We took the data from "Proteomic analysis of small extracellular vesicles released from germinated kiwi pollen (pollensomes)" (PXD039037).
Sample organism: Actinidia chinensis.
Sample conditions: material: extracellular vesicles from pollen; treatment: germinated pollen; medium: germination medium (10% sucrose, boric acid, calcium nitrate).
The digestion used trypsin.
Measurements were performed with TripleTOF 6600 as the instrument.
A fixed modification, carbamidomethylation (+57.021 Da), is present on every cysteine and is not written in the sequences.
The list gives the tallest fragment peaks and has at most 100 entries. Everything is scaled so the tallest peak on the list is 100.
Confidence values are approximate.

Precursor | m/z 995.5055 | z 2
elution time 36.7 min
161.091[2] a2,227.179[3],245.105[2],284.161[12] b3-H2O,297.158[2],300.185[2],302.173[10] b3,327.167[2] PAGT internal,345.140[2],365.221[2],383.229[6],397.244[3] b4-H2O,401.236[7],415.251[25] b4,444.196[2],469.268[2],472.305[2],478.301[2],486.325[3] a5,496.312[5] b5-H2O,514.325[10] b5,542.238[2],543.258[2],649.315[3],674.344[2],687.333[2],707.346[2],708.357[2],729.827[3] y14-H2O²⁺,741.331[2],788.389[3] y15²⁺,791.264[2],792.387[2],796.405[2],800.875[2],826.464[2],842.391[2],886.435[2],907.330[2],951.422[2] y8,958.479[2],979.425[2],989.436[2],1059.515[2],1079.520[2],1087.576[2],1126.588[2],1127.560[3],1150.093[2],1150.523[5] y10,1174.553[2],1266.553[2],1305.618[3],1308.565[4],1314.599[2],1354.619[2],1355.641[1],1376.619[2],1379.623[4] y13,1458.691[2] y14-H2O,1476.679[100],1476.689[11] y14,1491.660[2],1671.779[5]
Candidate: STIIVPAGTAQDEGWAAFR
Confidence: 0.90
Formula: C89H136N24O28; Mass error: +0.4 ppm; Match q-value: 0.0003